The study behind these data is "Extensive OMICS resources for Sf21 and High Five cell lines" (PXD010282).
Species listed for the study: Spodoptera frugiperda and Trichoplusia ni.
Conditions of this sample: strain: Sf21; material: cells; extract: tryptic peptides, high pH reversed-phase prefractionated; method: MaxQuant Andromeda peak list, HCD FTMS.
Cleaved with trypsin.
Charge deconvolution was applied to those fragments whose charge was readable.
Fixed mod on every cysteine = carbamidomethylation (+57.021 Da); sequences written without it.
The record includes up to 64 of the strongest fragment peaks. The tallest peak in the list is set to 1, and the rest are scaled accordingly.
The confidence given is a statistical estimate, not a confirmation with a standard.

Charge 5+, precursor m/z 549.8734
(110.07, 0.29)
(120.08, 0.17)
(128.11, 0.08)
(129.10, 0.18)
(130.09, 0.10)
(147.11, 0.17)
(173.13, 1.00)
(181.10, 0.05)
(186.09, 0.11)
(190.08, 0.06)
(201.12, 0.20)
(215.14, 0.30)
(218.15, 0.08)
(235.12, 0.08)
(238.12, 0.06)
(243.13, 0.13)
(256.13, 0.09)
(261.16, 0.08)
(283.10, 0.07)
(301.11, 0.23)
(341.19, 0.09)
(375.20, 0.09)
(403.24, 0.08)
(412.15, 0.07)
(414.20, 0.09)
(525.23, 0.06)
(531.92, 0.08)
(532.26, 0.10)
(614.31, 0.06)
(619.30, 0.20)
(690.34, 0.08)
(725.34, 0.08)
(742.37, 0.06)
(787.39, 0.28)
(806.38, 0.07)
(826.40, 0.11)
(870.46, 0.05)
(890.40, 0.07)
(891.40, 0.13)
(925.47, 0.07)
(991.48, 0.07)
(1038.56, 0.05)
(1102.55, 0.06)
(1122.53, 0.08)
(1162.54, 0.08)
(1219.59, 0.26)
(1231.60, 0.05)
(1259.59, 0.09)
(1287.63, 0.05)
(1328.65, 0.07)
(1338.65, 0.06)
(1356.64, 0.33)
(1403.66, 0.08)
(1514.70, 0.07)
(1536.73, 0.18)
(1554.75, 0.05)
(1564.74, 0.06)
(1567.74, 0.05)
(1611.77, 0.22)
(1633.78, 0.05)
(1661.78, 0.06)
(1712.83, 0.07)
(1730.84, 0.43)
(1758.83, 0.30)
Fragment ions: 110.07 imm. H | 120.08 imm. F | 129.10 y1-H2O | 130.09 y1-NH3 | 147.11 y1 | 173.13 a2 | 201.12 b2 | 218.15 y2 | 238.12 internal PTG-H2O | 256.13 internal PTG | 619.30 y6 | 690.34 y7 | 787.39 y8 | 991.48 y10
Likeliest peptide: TVPPHIGRPDYADHPTGFPASENAAK
Confidence: very likely
Chemical formula: C122H181N35O38 | Calculated mass: 2744.3307 Da | Error: -0.0 ppm | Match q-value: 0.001 | Precursor neutral mass: 2744.331 Da | Stretches of unproven order: T1-V2, P3-T16, G17-F18, S21-A24